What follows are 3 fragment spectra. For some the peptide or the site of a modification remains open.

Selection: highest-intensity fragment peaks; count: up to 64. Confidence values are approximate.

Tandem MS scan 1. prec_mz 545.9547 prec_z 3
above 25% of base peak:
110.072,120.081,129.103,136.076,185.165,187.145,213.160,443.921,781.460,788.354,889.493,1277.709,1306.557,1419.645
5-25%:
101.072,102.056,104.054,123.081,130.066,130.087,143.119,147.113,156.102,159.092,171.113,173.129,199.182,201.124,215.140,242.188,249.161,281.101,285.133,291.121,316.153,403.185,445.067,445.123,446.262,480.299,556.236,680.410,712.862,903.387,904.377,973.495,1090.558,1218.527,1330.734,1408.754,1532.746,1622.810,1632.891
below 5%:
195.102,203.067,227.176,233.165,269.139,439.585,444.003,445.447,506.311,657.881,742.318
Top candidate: NPDTQWITK(lac)PVHK [0.40]
Interpreted peaks: 147.113 is y1 | 480.299 is y4 | 680.410 is y5 | 781.460 is y6 | 556.236 is b5 | 742.318 is b6 | 129.103 is y1-H2O | 130.087 is y1-NH3 | 101.072 is imm(Q) | 110.072 is imm(H) | 159.092 is imm(W)

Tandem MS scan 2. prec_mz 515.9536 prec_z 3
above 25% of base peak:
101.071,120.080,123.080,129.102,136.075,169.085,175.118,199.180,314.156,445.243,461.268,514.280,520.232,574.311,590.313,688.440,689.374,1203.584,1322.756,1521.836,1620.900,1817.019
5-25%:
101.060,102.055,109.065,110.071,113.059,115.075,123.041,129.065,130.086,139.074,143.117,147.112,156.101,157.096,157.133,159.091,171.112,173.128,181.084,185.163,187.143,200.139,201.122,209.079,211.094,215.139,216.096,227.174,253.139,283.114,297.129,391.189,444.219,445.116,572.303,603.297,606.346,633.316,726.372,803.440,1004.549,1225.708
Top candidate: AGVNTVTTLVENK(lac)K [0.40]
Interpreted peaks: 147.112 is y1 | 461.268 is y3 | 590.313 is y4 | 689.374 is y5 | 1004.549 is y8 | 129.065 is b2 | 129.102 is y1-H2O | 130.086 is y1-NH3 | 572.303 is y4-H2O | 726.372 is b8-H2O | 101.071 is a2 | 200.139 is a3 | 102.055 is imm(E)

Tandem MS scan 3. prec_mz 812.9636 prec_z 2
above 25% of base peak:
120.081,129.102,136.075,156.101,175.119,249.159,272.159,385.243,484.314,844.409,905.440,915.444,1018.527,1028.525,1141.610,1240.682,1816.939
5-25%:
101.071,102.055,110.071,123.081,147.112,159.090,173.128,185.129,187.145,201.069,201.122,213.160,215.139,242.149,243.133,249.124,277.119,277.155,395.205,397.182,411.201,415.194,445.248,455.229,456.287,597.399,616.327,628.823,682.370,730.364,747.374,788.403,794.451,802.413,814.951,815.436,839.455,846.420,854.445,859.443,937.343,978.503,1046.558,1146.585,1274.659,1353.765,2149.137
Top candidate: AK(lac)LVILANNC(cam)PALR [0.75]
Interpreted peaks: 175.119 is y1 | 456.287 is y4 | 616.327 is y5 | 730.364 is y6 | 844.409 is y7 | 915.444 is y8 | 1028.525 is y9 | 1141.610 is y10 | 1240.682 is y11 | 1353.765 is y12 | 272.159 is b2 | 385.243 is b3 | 484.314 is b4 | 597.399 is b5 | 185.129 is internal-LA | 213.160 is internal-LV

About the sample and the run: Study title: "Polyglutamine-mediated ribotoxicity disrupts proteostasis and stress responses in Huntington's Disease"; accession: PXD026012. The study's record names Homo sapiens and Mus musculus. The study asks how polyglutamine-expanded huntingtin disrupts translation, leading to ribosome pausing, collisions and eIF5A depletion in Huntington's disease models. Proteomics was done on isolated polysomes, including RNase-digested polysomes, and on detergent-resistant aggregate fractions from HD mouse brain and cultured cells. The protein sample was treated with trypsin for digestion. Where isotope peaks gave a fragment's charge, it was converted to its singly charged m/z.